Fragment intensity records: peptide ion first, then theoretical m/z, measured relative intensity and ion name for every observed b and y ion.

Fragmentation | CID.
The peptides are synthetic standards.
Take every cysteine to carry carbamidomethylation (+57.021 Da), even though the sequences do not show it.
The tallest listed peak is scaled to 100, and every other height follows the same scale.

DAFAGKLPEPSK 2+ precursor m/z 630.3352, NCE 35
187.0713 2 b2
234.1448 4 y2
331.1976 69 y3
334.1397 36 b3
405.1768 19 b4
428.2504 4 y8 2+
460.2402 4 y4
462.1983 12 b5
463.7689 26 y9 2+
537.3031 91 y10 2+
557.2930 71 y5
572.8217 59 y11 2+
590.2933 14 b6
670.3770 48 y6
703.3774 52 b7
798.4720 18 y7
800.4301 2 b8
855.4935 100 y8
926.5306 56 y9
929.4727 72 b9
1026.5255 2 b10
1073.5990 6 y10
1113.5575 8 b11

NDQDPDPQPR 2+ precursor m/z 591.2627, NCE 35
175.1190 2 y1
230.0771 5 b2
272.1717 21 y2
355.1850 1 y6 2+
358.1357 13 b3
400.2303 1 y3
473.1627 64 b4
476.7278 15 y8 2+
497.2831 48 y4
534.2413 7 y9 2+
570.2155 5 b5
612.3100 3 y5
685.2424 25 b6
709.3628 100 y6
782.2952 2 b7
824.3897 31 y7
910.3537 19 b8
952.4483 8 y8
1007.4065 3 b9

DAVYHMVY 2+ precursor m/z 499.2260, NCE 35
182.0812 42 y1
187.0713 9 b2
281.1496 2 y2
286.1397 10 b3
359.1549 1 b6 2+
406.1940 10 y6 2+
408.6891 16 b7 2+
449.2031 1 b4
549.2490 2 y4
586.2620 1 b5
712.3123 30 y5
717.3025 5 b6
811.3807 15 y6
816.3709 100 b7

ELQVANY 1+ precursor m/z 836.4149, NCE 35
296.1241 4 y2
367.1612 7 y3
371.1925 26 b3
466.2296 21 y4
470.2609 44 b4
541.2980 100 b5
594.2882 25 y5
655.3409 98 b6
707.3723 2 y6

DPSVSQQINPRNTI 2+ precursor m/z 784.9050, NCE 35
300.1190 2 b3
399.1874 3 b4
486.2195 4 b5
503.2936 6 y4
585.8149 1 y10 2+
600.3464 100 y5
614.2780 5 b6
635.3491 1 y11 2+
668.8339 5 b12 2+
678.8651 3 y12 2+
714.3893 52 y6
719.3577 14 b13 2+
727.3915 7 y13 2+
742.3366 14 b7
827.4734 17 y7
855.4207 37 b8
955.5320 13 y8
969.4636 54 b9
1066.5164 4 b10
1083.5906 7 y9
1170.6226 34 y10
1222.6174 4 b11
1269.6909 2 y11
1356.7230 1 y12

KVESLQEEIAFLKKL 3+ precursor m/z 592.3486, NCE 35
228.1707 1 b2
260.1969 8 y2
324.7258 2 y5 2+
357.2133 4 b3
360.2444 6 y6 2+
388.2918 6 y3
407.7189 2 b7 2+
416.7864 6 y7 2+
444.2453 2 b4
472.2402 11 b8 2+
481.3077 6 y8 2+
501.3759 8 y4
528.7822 8 b9 2+
545.8290 6 y9 2+
557.3293 9 b5
564.3008 8 b10 2+
609.8583 3 y10 2+
637.8350 2 b11 2+
648.4443 25 y5
666.4003 3 y11 2+
685.3879 10 b6
694.3770 3 b12 2+
709.9163 9 y12 2+
719.4814 28 y6
758.4245 2 b13 2+
774.4376 73 y13 2+
814.4305 11 b7
822.4720 19 b14 2+
823.9718 100 y14 2+
832.5655 15 y7
943.4731 18 b8
961.6081 3 y8
1056.5571 5 b9
1090.6506 2 y9
1127.5942 3 b10
1274.6627 1 b11
1387.7467 3 b12